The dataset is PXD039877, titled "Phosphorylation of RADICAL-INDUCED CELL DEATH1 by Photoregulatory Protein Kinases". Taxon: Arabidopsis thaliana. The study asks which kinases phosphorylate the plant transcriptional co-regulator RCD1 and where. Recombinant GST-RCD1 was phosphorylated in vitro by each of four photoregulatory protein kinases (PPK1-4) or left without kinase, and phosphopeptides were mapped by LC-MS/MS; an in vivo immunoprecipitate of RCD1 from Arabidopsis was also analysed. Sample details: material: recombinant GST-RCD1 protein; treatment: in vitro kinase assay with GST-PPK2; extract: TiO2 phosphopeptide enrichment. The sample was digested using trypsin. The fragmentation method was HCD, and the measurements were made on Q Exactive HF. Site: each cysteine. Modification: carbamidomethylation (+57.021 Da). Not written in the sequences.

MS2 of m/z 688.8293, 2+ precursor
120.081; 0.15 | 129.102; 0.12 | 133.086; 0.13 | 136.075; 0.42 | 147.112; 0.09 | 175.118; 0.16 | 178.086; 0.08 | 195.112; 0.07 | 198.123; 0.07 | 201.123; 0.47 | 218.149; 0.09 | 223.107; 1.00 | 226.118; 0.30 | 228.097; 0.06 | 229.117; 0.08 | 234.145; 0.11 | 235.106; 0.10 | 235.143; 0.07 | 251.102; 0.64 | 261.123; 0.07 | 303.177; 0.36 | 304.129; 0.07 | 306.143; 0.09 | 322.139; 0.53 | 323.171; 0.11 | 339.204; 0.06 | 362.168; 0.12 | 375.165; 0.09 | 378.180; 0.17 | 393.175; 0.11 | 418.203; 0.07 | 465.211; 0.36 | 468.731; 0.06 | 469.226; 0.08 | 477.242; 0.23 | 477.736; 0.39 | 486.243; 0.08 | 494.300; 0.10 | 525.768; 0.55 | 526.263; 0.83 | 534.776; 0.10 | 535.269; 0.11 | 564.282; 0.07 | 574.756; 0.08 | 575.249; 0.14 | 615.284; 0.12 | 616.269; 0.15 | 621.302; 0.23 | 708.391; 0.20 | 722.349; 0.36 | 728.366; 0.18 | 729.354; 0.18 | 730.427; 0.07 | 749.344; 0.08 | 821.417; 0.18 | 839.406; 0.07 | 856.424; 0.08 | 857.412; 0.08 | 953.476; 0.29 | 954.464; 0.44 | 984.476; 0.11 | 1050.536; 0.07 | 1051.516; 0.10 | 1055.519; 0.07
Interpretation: SYAAYVTGVSCAK (99%)
PTMs: only the fixed ones | Molecular formula: C60H93N15O20S | Theoretical neutral mass: 1375.6442 Da | Cleavages seen: 11 of 12 | Peptide ends: one end was not made by the enzyme | Residues the ladder does not order: S1-Y2
Fragment ions: 147.112 = y1; 218.149 = y2; 378.180 = y3; 465.211 = y4; 564.282 = y5; 621.302 = y6; 722.349 = y7; 821.417 = y8; 984.476 = y9; 1055.519 = y10; 251.102 = b2; 322.139 = b3; 393.175 = b4; 129.102 = y1-H2O; 201.123 = y2-NH3; 304.129 = b3-H2O; 375.165 = b4-H2O; 223.107 = a2; 235.106 = internal-YA; 306.143 = internal-YAA; 136.075 = immonium Y